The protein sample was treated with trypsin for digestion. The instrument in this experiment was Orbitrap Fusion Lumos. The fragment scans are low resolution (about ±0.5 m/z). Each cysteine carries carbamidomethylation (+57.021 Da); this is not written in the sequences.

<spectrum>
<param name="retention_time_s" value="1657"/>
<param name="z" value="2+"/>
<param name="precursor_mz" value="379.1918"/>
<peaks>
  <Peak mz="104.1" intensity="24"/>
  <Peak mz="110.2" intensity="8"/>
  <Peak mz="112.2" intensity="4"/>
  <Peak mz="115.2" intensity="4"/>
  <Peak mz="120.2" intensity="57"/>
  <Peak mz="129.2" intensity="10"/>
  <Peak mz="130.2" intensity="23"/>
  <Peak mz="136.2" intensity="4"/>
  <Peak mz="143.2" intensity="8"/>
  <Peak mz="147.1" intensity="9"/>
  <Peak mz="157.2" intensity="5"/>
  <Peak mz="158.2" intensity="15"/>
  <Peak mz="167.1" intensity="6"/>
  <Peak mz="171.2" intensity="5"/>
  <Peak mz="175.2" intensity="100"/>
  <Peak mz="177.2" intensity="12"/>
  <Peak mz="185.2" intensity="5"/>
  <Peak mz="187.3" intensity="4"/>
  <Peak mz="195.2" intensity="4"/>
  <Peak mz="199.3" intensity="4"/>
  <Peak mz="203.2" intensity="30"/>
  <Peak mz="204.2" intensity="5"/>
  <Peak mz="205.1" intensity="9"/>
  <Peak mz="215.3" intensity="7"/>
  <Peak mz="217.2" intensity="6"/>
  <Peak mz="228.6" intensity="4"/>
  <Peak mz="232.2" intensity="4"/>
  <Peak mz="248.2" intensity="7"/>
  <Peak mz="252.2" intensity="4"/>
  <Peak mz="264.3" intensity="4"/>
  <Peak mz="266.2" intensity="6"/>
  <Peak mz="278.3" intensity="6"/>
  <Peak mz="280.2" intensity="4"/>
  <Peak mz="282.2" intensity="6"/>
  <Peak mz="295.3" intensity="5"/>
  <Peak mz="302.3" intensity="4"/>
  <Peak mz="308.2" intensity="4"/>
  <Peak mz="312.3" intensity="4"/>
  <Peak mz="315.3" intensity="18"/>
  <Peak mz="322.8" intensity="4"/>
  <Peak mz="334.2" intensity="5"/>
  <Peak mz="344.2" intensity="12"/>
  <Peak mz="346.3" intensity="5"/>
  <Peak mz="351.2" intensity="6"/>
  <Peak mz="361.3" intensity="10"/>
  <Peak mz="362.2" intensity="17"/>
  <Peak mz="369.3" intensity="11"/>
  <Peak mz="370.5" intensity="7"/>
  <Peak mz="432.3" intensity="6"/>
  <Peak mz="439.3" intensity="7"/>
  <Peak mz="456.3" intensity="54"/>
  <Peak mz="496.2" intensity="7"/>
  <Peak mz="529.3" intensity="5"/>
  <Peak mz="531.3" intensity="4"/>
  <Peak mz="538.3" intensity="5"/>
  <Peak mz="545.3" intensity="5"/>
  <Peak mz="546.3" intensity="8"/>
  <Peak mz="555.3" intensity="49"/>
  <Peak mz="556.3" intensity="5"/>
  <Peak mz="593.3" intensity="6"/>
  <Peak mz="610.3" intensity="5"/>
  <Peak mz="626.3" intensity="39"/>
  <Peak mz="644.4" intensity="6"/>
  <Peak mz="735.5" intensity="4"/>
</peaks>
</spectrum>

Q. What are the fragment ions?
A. 175.2 [y1 or a2]; 456.3 [y4]; 555.3 [y5]; 626.3 [y6]; 203.2 [b2]; 158.2 [y1-17]; 369.3 [y3]; 110.2 [immonium H]; 351.2 [y3-18]; 556.3 [y5 isotope]; 157.2 [y1-18]; 538.3 [y5-17]; 312.3 [y2]; 302.3 [b3]

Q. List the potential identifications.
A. MAVSGHR - very strong, 99%

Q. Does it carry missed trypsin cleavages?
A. None were missed.

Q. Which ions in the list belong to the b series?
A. b2 and b3.

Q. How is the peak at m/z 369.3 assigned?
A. You are looking at y3 at m/z 369.3, which corresponds to the last 3 residues (GHR), charge 1+.

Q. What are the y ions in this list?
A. y2, y3, y4, y5 and y6.